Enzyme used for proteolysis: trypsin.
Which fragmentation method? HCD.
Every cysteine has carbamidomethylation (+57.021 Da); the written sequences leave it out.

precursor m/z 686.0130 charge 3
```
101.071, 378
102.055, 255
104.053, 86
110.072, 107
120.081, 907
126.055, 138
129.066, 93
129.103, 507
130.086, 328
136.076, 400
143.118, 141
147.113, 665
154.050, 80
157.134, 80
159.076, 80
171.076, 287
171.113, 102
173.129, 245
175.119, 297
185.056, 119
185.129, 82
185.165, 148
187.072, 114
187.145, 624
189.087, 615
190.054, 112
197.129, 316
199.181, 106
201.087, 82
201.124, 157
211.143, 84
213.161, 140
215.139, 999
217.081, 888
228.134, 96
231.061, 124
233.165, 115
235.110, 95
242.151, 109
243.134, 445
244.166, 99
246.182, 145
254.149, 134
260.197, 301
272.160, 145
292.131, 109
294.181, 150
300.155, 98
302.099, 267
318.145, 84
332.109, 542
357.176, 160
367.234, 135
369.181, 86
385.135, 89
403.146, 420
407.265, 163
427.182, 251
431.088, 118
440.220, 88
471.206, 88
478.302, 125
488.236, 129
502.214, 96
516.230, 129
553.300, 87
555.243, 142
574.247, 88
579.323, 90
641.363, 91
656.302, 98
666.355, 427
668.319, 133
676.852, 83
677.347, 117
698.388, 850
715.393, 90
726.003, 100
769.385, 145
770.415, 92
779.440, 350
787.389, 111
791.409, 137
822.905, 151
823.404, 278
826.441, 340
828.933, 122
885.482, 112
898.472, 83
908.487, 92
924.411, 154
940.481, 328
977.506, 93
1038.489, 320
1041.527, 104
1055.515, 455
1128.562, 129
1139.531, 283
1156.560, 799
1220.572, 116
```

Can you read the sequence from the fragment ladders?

At charge 3+, a precursor m/z of 686.0130 gives a neutral mass of 2055.017 Da.

y ions: C-terminus first, starting mass water plus a proton (19.018):
y1 147.113: +128.095 = K
y2 260.197: +113.084 = L/I
y3 407.265: +147.068 = F
y4 478.302: +71.037 = A
y5 641.363: +163.061 = Y
y6 698.388: +57.025 = G
y ion 826.441: +128.053 = tentatively Q, or A + G, order unknown
y ion 940.481: +114.040 = N
y ion 1055.515: +115.034 = D
y ion 1156.560: +101.045 = T
Subtracting the last y ion from MH+: 899.46 = a gap of unknown composition

Reading from the N-terminal end, the b series starts at a proton (1.007):
b2 217.081: +216.074 = tentatively D + T, or E + S, order unknown
b3 332.109: +115.028 = D
b4 403.146: +71.037 = A
b5 516.230: +113.084 = L/I
b ion 787.389: +271.159 = a gap of unknown composition

From b 787.389, y 1156.560 and the neutral mass: 113.08 = L/I

From these steps alone: (216.074 Da)DAL(271.159 Da)LTDN(128.053 Da)GYAFLK. Leu and Ile weigh the same, so both are written L.

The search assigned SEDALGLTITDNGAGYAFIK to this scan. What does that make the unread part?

SE accounts for the 216.074 gap (calc. 216.075).
GLT accounts for the 271.159 gap (calc. 271.153).
GA accounts for the 128.053 gap (calc. 128.059).
Whole peptide: calculated 2055.016 Da, measured 2055.017.

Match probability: 0.99
Marked peaks:
147.113	y1
260.197	y2
407.265	y3
478.302	y4
641.363	y5
698.388	y6
826.441	y8
940.481	y9
1055.515	y10
1156.560	y11
217.081	b2
332.109	b3
403.146	b4
516.230	b5
787.389	b8
129.103	y1-H2O
130.086	y1-NH3
1038.489	y10-NH3
1139.531	y11-NH3
676.852	y13-H2O^2
385.135	b4-H2O
555.243	b6-H2O
668.319	b7-H2O
189.087	a2
488.236	a5
101.071	internal GA-CO
129.066	internal GA
143.118	internal LG-CO
157.134	internal AL-CO
159.076	internal DA-CO
171.113	internal LG
185.129	internal AL
187.072	internal DA
187.145	internal LT-CO
197.129	internal LT-H2O
215.139	internal LT
235.110	internal YA
242.151	internal ALG
254.149	internal GLT-H2O
272.160	internal GLT
292.131	internal AGY
300.155	internal DAL
357.176	internal DALG
102.055	imm E
120.081	imm F
136.076	imm Y